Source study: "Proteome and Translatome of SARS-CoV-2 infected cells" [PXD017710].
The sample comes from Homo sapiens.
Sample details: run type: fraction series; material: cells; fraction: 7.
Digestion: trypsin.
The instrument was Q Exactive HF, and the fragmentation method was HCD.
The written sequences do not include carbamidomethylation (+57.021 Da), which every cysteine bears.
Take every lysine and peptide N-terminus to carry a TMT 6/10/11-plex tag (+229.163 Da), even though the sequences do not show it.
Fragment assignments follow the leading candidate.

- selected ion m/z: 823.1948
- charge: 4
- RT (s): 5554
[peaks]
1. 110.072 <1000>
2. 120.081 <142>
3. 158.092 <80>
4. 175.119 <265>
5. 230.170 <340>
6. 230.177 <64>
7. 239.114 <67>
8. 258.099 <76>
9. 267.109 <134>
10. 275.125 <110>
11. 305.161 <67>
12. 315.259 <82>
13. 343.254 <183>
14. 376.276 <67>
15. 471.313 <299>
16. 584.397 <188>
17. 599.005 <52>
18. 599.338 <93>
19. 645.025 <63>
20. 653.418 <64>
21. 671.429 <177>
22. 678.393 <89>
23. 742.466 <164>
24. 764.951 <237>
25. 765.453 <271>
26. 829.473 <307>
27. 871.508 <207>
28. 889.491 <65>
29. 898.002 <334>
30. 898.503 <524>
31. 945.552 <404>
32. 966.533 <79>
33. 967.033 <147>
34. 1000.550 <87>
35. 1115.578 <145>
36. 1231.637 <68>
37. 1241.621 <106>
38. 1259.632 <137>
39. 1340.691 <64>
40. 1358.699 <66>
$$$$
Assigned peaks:
  175.119 y1 +R
  678.393 y6
  945.552 y9 +PGL
  764.951 y14^2
  829.473 y15^2 +E
  898.002 y16^2 +H
  599.005 y16^3
  966.533 y17^2 +H
  343.254 b1 +L
  471.313 b2 +Q
  584.397 b3 +L
  671.429 b4 +S
  742.466 b5 +A
  871.508 b6 +E
  1000.550 b7 +E
  1115.578 b8 +D
  1259.632 b10 +GS
  1358.699 b11 +V
  158.092 y1-17
  305.161 y2-17
  889.491 y16-17^2
  653.418 b4-18
  1241.621 b10-18
  1340.691 b11-18
  315.259 a1
  1231.637 a10
  239.114 internal HE-28
  267.109 internal HE
  275.125 internal HH
  110.072 Imm-H
  120.081 Imm-F
  230.170 intact tag
  599.338 y16^3+i
  765.453 y14^2+i
  898.503 y16^2+i
  967.033 y17^2+i
Top candidate: LQLSAEEDGSVHHESILNRPGLGSIVFR (confidence 0.99)
Elemental formula: C141[13C]4H234N41[15N]O45; Monoisotopic mass: 3288.7418 Da; Error: +2.5 ppm; Bond coverage: 16 of 27; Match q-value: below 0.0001